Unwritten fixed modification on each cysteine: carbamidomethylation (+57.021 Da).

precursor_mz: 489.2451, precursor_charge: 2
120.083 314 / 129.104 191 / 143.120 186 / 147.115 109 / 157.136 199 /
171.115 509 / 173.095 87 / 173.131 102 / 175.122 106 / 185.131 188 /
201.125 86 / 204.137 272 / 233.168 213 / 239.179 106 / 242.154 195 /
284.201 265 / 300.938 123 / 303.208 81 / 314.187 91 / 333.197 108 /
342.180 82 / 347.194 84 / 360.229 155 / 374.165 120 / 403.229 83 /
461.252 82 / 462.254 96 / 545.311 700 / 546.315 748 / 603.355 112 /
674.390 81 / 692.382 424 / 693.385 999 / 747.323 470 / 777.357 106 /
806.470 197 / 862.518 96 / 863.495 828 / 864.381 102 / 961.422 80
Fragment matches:
147.115  y1 +K
333.197  y2 +W
777.357  y5 +WEE
864.381  y6 +S
201.125  b2 +IS
129.104  y1-H2O
173.131  a2
Putative peptide: ISWEEWK
Certainty: 0.90
Other contenders: none
Calculated monoisotopic mass: 976.4654 Da | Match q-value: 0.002 | Source protein: Shikimate kinase (aroK, A0A1D2KQ33) | Taxon: Brochothrix thermosphacta | Precursor neutral mass: 976.476 Da | Residues whose order the peaks leave open: W3-E5

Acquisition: Experimental condition: material: bacterial cells; medium: meat simulation medium; time: exponential growth phase. The sample was digested using trypsin. Fragment spectra were generated by HCD and measured on Q Exactive HF-X.